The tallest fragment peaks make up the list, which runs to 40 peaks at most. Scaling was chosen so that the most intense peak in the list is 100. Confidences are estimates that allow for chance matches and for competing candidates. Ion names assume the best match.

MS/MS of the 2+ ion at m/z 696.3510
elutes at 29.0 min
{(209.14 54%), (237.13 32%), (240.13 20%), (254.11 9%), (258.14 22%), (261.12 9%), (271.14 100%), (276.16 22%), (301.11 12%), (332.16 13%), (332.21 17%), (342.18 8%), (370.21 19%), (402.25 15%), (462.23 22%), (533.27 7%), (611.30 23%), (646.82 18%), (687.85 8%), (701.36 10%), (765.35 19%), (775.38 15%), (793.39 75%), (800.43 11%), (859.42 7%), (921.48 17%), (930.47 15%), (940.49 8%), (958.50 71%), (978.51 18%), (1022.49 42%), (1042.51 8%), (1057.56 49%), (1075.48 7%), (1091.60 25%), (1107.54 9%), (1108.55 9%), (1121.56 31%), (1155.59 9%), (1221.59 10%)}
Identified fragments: 276.16 [y2 +EK], 462.23 [y3 +W], 533.27 [y4 +A], 793.39 [y6 +PY], 921.48 [y7 +K], 1107.54 [y9 +GE], 1221.59 [y10 +N], 611.30 [y10^2], 646.82 [y11^2 +A], 342.18 [b4], 859.42 [b8], 930.47 [b9 +A], 258.14 [y2-H2O], 775.38 [y6-H2O], 687.85 [p-NH3^2], 301.11 [internal NGE], 332.16 [internal PYA], 1108.55 [y9 isotope]
Ranked matches:
  VANGEKPYAWEK	confident
Formula: C64H94N16O19 | Matched intensity: 35% | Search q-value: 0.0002 | Measured neutral mass: 1390.687 Da

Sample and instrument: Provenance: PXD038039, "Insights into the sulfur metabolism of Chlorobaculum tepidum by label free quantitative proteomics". The origin of the sample is Chlorobaculum tepidum TLS. Sample conditions: material: extracellular sulfur globules; time: 20 hours post incubation. The peptides come from proteins digested with trypsin. The peptide ions were fragmented by HCD.